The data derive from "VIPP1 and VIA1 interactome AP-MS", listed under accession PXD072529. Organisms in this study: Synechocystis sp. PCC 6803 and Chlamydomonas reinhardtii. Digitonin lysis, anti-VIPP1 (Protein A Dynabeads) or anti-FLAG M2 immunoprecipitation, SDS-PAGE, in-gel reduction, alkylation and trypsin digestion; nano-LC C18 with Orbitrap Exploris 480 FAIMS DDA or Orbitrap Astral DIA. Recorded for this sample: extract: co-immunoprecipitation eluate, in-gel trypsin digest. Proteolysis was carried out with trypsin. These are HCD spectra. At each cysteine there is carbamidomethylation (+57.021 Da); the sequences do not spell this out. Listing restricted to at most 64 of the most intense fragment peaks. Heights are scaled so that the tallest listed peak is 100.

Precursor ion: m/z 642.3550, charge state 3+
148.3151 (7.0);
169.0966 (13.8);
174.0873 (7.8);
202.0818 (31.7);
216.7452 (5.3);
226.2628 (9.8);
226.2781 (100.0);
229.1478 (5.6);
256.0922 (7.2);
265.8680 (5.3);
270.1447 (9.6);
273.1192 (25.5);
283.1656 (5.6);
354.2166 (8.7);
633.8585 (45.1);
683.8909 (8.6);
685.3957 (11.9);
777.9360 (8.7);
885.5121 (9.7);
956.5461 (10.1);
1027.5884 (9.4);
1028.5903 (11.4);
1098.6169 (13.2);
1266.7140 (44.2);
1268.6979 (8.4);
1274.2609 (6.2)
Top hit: NSAVSTVPAAAATVDAVRPK
Chance of being right: 0.90
Modifications: none
Elemental formula: C82H141N25O28
Calculated monoisotopic mass: 1924.0378 Da
Precursor error: +2.8 ppm
Explained intensity: 56%
Backbone bonds with an ion: 8 of 19
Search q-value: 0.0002
From protein: Uncharacterized protein (CHLRE_03g184050v5, A0A2K3DXZ3)
Residues: 56-75
Stretches of unproven order: N1-S2, V4-V7, P8-A9, T13-V14, D15-K20
Ion assignments:
148.3151 (7.0) n/a;
169.0966 (13.8) internal PA;
174.0873 (7.8) a2;
202.0818 (31.7) b2;
216.7452 (5.3) n/a;
226.2628 (9.8) n/a;
226.2781 (100.0) n/a;
229.1478 (5.6) n/a;
256.0922 (7.2) b3-17;
265.8680 (5.3) n/a;
270.1447 (9.6) n/a;
273.1192 (25.5) b3;
283.1656 (5.6) n/a;
354.2166 (8.7) n/a;
633.8585 (45.1) y13(2+);
683.8909 (8.6) n/a;
685.3957 (11.9) y6;
777.9360 (8.7) n/a;
885.5121 (9.7) y8;
956.5461 (10.1) y9;
1027.5884 (9.4) y10;
1028.5903 (11.4) y10 13C;
1098.6169 (13.2) y11;
1266.7140 (44.2) y13;
1268.6979 (8.4) n/a;
1274.2609 (6.2) n/a